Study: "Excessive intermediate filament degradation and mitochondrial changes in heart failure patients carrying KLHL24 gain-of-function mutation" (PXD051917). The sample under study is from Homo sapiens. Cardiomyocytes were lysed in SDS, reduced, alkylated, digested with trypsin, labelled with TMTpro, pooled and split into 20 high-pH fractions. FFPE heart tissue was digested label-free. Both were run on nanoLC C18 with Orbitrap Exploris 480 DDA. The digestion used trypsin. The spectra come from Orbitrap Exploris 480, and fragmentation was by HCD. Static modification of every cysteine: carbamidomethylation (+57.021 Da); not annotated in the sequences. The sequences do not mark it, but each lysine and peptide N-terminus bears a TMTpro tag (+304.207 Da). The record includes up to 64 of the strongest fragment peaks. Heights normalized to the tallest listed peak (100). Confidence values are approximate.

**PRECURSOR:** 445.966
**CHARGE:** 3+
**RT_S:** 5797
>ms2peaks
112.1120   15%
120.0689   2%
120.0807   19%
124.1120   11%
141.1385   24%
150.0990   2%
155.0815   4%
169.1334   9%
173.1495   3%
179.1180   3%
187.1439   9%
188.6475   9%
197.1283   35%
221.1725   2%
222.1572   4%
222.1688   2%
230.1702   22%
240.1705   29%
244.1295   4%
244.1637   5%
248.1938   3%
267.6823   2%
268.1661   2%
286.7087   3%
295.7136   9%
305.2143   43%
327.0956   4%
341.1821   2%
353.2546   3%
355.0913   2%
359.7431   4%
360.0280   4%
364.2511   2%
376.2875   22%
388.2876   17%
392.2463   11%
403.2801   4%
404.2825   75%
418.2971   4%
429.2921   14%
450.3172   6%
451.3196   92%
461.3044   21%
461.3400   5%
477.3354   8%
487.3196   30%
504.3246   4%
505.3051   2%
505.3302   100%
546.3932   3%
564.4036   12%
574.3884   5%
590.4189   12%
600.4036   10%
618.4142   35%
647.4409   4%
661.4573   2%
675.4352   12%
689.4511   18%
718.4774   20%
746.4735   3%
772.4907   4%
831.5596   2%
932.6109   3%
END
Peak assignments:
y1: 451.3196
y2: 564.4036
y4: 718.4774
y4 2+: 359.7431
y5: 831.5596
y6: 932.6109
b1: 404.2825
b2: 505.3302
b3: 618.4142
b5: 772.4907
y2-H2O: 546.3932
b2-H2O: 487.3196
b3-H2O: 600.4036
a1: 376.2875
a2: 477.3354
a3: 590.4189
int PG: 155.0815
int LPG: 268.1661
tag ion: 305.2143
Plausible peptides:
* VTLPGLK	95%
Mods: only the fixed ones | Matched intensity: 56% | Bonds covered: 5 of 6 | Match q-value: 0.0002 | Precursor neutral mass: 1334.876 Da | Order taken from the database: P4-G5